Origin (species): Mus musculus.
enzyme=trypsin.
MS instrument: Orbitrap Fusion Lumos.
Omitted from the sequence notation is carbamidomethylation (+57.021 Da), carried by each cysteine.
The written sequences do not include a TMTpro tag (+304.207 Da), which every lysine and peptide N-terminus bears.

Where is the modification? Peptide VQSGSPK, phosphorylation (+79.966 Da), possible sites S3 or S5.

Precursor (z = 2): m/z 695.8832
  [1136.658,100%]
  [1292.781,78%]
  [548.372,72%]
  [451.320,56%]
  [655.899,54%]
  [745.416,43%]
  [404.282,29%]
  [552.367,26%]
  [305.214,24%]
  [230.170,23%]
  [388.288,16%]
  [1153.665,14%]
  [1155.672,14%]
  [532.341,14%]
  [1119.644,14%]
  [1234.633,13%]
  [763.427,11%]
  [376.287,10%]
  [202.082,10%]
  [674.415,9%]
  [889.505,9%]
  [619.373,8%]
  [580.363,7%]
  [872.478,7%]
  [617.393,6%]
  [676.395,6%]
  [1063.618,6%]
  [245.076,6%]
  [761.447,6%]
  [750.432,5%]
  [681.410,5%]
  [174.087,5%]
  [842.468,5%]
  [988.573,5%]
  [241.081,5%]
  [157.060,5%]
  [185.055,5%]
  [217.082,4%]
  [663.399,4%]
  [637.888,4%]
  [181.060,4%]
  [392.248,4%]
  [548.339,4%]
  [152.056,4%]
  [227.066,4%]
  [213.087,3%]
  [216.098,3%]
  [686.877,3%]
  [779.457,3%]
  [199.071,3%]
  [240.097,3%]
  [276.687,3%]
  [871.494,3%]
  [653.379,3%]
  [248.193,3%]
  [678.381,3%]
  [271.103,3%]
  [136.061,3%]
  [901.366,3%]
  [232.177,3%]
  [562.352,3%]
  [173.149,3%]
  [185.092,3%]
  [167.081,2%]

The modified residue is S5: VQSGS(ph)PK. Compatible with b3 at 619.373 and b4 at 676.395: S5. Not compatible: S3.

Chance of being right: 0.99
Ions assigned: 548.372 is y2; 451.320 is y1; 745.416 is b5-H3PO4; 404.282 is b1; 305.214 is intact tag; 532.341 is b2; 376.287 is a1; 674.415 is y4-H3PO4; 889.505 is y6-H3PO4; 619.373 is b3; 617.393 is y3-H3PO4; 676.395 is b4; 761.447 is y5-H3PO4; 842.468 is b6-H3PO4; 686.877 is parent-H2O++